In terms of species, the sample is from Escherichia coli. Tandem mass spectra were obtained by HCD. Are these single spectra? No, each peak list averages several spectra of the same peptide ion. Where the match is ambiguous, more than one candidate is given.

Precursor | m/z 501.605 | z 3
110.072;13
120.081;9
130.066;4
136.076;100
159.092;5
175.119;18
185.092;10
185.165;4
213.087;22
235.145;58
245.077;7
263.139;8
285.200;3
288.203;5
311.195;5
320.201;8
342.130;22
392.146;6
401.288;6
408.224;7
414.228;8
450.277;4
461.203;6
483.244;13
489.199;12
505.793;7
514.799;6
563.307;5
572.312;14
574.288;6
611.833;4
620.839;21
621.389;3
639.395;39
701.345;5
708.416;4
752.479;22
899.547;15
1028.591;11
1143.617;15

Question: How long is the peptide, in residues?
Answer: A total of 12 residues.

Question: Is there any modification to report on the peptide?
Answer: Nope.

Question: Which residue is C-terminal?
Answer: Arginine (R)

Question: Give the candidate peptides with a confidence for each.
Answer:
#1 VYPDEFLHTIIR: confident

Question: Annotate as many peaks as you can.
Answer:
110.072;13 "immonium H"
120.081;9 "immonium F"
130.066;4 "unassigned"
136.076;100 "immonium Y"
159.092;5 "unassigned"
175.119;18 "y1"
185.092;10 "int. PD-CO"
185.165;4 "unassigned"
213.087;22 "int. PD"
235.145;58 "a2"
245.077;7 "int. DE"
263.139;8 "b2"
285.200;3 "unassigned"
288.203;5 "y2"
311.195;5 "y5-H2O++"
320.201;8 "y5++"
342.130;22 "int. PDE"
392.146;6 "int. DEF"
401.288;6 "y3"
408.224;7 "unassigned"
414.228;8 "y10+++"
450.277;4 "y7++"
461.203;6 "unassigned"
483.244;13 "unassigned"
489.199;12 "int. PDEF"
505.793;7 "y8-H2O++"
514.799;6 "y8++"
563.307;5 "y9-H2O++"
572.312;14 "y9++"
574.288;6 "unassigned"
611.833;4 "y10-H2O++"
620.839;21 "y10++"
621.389;3 "y5-H2O"
639.395;39 "y5"
701.345;5 "unassigned"
708.416;4 "unassigned"
752.479;22 "y6"
899.547;15 "y7"
1028.591;11 "y8"
1143.617;15 "y9"